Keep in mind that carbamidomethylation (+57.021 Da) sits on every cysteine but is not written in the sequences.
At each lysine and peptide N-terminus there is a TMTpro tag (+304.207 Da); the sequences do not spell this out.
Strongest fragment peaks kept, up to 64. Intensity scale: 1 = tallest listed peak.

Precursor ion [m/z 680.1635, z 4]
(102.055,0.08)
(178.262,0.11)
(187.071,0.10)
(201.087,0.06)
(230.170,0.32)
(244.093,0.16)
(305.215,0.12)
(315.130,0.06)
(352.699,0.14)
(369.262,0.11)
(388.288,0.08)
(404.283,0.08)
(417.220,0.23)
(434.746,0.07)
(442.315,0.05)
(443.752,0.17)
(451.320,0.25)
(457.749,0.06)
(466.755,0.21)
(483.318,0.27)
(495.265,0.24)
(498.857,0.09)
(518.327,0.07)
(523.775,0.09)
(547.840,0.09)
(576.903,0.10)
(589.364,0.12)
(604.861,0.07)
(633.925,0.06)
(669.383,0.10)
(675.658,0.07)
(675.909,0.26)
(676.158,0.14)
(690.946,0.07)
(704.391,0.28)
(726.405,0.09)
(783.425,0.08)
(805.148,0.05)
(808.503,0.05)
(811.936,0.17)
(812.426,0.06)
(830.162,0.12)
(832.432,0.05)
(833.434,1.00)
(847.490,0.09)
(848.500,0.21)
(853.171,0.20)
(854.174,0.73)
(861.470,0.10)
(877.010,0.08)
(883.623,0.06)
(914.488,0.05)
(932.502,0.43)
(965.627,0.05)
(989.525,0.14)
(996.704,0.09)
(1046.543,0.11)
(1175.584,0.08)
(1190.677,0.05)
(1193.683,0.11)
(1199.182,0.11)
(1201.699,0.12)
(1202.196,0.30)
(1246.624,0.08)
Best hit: KIDENENNGVLKK
Conf.: firm, 99%
Runners-up: -
PTMs: only the fixed ones | Chemical formula: C95[13C]28H209N23[15N]8O35 | Calculated mass: 2716.6230 Da | Mass error: +0.7 ppm | Bond coverage: 11 of 12 | Protein match: DDB1- and CUL4-associated factor 8 (Dcaf8, Q8N7N5) | Position in protein: 357-369 | Protein's organism: Mus musculus | Precursor neutral mass: 2716.625 Da | Residues whose order the peaks leave open: I2-D3
Ions assigned: {"451.320": "y1", "883.623": "y2", "442.315": "y2^2", "996.704": "y3", "498.857": "y3^2", "576.903": "y5^2", "633.925": "y6^2", "690.946": "y7^2", "877.010": "y10^2", "369.262": "b1^2", "965.627": "b3", "483.318": "b3^2", "547.840": "b4^2", "604.861": "b5^2", "669.383": "b6^2", "726.405": "b7^2", "783.425": "b8^2", "811.936": "b9^2", "861.470": "b10^2", "675.658": "precursor-H2O^4", "675.909": "precursor-NH3^4", "102.055": "imm. E", "305.215": "intact tag", "676.158": "precursor-NH3^4+i"}

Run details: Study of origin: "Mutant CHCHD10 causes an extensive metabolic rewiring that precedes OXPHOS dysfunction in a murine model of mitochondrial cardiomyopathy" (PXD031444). Material from Mus musculus was analysed. Conditions of this sample: material: heart. Proteins were cut into peptides with trypsin. Data were collected with HCD fragmentation on Orbitrap Fusion Lumos.